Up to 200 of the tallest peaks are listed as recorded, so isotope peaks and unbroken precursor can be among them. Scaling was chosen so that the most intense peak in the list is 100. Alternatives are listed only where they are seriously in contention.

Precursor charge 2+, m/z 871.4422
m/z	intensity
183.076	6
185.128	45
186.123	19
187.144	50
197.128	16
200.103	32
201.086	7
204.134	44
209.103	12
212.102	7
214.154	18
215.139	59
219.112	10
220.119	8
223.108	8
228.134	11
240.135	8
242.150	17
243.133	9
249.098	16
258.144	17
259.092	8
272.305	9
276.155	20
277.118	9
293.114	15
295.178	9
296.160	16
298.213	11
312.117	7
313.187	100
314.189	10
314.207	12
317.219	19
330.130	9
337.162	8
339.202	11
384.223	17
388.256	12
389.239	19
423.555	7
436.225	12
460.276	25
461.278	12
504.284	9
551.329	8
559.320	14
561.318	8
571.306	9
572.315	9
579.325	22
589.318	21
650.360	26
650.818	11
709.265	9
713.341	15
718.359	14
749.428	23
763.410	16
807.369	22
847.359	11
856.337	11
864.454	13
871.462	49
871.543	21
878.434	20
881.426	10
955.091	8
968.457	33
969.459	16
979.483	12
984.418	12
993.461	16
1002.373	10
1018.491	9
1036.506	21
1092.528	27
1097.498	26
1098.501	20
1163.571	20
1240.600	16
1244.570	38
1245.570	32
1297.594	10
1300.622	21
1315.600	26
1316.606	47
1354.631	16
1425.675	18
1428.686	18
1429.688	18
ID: TLVQHAVDDGFGNAIGK (0.90)
Calculated mass: 1740.8795 Da; Share of listed intensity explained: 39%; From protein: Bacteriochlorophyll c synthase (bchK, Q8KB06); Organism: Chlorobaculum tepidum; Residues the ladder does not order: T1-L2, G16-K17
What each peak is: 186.123 [y2-H2O] | 187.144 [a2] | 197.128 [b2-H2O] | 204.134 [y2] | 215.139 [b2] | 242.150 [int AIG] | 314.207 [b3] | 317.219 [y3] | 330.130 [int VDD] | 337.162 [int QHA] | 388.256 [y4] | 551.329 [a5] | 559.320 [y6] | 561.318 [b5-H2O] | 579.325 [b5] | 650.360 [b6] | 650.818 [y13^2] | 713.341 [b14^2] | 749.428 [b7] | 763.410 [y8] | 864.454 [b8] | 878.434 [y9] | 979.483 [b9] | 993.461 [y10] | 1018.491 [b10-H2O] | 1036.506 [b10] | 1092.528 [y11] | 1163.571 [y12] | 1240.600 [b12] | 1300.622 [y13] | 1354.631 [b13] | 1425.675 [b14] | 1428.686 [y14] | 1429.688 [y14 isotope]

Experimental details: The sample derives from Chlorobaculum tepidum TLS. Experimental condition: material: whole cell lysate; time: 20 hours post incubation. Protease for the digest: trypsin. The data were collected using HCD fragmentation.